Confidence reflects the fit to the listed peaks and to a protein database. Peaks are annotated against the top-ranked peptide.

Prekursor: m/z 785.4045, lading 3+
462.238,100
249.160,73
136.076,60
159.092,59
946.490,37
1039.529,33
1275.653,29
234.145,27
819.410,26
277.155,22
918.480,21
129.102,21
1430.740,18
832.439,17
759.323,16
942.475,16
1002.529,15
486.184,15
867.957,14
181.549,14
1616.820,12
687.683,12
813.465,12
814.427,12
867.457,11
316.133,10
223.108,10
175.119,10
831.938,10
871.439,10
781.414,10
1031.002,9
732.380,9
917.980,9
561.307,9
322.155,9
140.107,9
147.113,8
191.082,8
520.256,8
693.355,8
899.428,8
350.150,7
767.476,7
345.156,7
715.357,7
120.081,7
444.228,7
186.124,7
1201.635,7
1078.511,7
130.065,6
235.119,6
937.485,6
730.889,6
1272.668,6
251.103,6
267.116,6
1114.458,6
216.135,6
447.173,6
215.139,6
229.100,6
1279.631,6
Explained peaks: 147.11 (y1), 234.15 (y2), 462.24 (y4), 561.31 (y5), 871.44 (y7), 942.48 (y8), 1275.65 (y11), 730.89 (y13^2), 781.41 (y14^2), 831.94 (y15^2), 867.46 (y16^2), 917.98 (y17^2), 946.49 (y18^2), 1039.53 (y19^2), 693.36 (y19^3), 277.16 (b2), 520.26 (b4), 129.10 (y1-H2O), 216.14 (y2-H2O), 444.23 (y4-H2O), 223.11 (y4-NH3^2), 937.49 (y18-H2O^2), 249.16 (a2), 186.12 (internal GK), 229.10 (internal PM), 235.12 (internal PH), 316.13 (internal PMS), 322.16 (internal YW-CO), 345.16 (internal WGT), 350.15 (internal YW), 715.36 (internal PHVAYF), 120.08 (imm(F)), 136.08 (imm(Y)), 159.09 (imm(W)), 832.44 (y15^2+i), 867.96 (y16^2+i)
Leading candidate: IYWGTATTGKPHVAYFVPMSK - firm
Molecular formula: C112H164N26O28S; Precursor mass error: -0.5 ppm; Matched intensity: 70%; Source protein: Tyrosine--tRNA ligase, cytoplasmic (YARS1, P54577); Taxon: Homo sapiens; Neutral mass: 2353.192 Da

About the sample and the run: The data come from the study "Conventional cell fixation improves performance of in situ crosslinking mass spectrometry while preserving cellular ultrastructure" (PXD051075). The study's record names Escherichia coli and Homo sapiens. The sample: strain: A549; material: cells; treatment: no fixation; dose: 1 mM labeling reagent; time: 30 min labeling; medium: Ham's F-12K with 10% FBS. Proteolytic enzyme: trypsin. Note that the data were acquired on Orbitrap Eclipse with HCD fragmentation.